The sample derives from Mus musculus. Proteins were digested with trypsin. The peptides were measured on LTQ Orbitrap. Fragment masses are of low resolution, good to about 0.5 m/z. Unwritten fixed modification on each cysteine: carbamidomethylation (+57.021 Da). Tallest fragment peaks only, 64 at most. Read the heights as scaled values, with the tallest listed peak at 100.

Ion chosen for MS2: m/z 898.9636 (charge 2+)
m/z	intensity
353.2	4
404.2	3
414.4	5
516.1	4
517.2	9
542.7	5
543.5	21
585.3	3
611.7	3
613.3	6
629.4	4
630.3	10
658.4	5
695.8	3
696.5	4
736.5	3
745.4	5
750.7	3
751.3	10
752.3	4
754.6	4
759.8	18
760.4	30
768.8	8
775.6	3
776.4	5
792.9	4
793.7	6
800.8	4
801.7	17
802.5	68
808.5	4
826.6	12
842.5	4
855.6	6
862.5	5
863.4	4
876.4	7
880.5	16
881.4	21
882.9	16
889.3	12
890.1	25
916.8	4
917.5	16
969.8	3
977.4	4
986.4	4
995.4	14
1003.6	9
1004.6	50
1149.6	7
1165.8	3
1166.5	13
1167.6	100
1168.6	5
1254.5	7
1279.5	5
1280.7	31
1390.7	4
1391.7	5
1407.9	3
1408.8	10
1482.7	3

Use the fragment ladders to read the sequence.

The precursor sits at m/z 898.9636 with charge 2+, so the neutral mass is 1795.913 Da.

Beginning at water plus a proton (19.018), read the y ions from the C-terminus:
y 414.4: +395.4 = residues not identified by this step
y 543.5: +129.1 = E
y 658.4: +114.9 = D
y 745.4: +87.0 = S
y 802.5: +57.1 = G
y 917.5: +115.0 = D
y 1004.6: +87.1 = S
y 1167.6: +163.0 = Y
y 1280.7: +113.1 = L/I
y 1408.8: +128.1 = K/Q
From the final y ion to the whole peptide (MH+): 388.1 = residues not identified by this step

b ions in order from the N-terminus, measured from a proton (1.007):
b 517.2: +516.2 = residues not identified by this step
b 630.3: +113.1 = L/I
b 880.5: +250.2 = a gap that could be H + L/I, or S + Y
b 1254.5: +374.0 = residues not identified by this step
b 1482.7: +228.2 = a gap that could be D + L/I, or E + V, or M + P, or N + N
Mass difference, last b ion to MH+ minus H2O: 296.2 = residues not identified by this step

Joining the ladders at b 1482.7 and y 414.4: 99.2 = V

What the steps support is <388.1>(K/Q)LYSDGSDEV<296.2>; they leave the rest open. Any L could be I.

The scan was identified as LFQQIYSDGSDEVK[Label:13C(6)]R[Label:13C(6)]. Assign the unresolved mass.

LFQ weighs 388.211, for the gap of 388.1.
K[Label:13C(6)]R[Label:13C(6)] weighs 296.236, for the gap of 296.2.
The whole peptide comes to 1795.914 Da, against 1795.913 measured.

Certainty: almost certain, 99%
Fragment matches:
414.4: y3
543.5: y4
658.4: y5
745.4: y6
802.5: y7
917.5: y8
1004.6: y9
1167.6: y10
1280.7: y11
1408.8: y12
842.5: y14²⁺
517.2: b4
630.3: b5
880.5: b7
1254.5: b11
1482.7: b13
1149.6: y10-H2O
1390.7: y12-H2O
1391.7: y12-NH3
613.3: b5-NH3
775.6: b6-H2O
776.4: b6-NH3
862.5: b7-H2O
890.1: p-H2O²⁺
1168.6: y10+i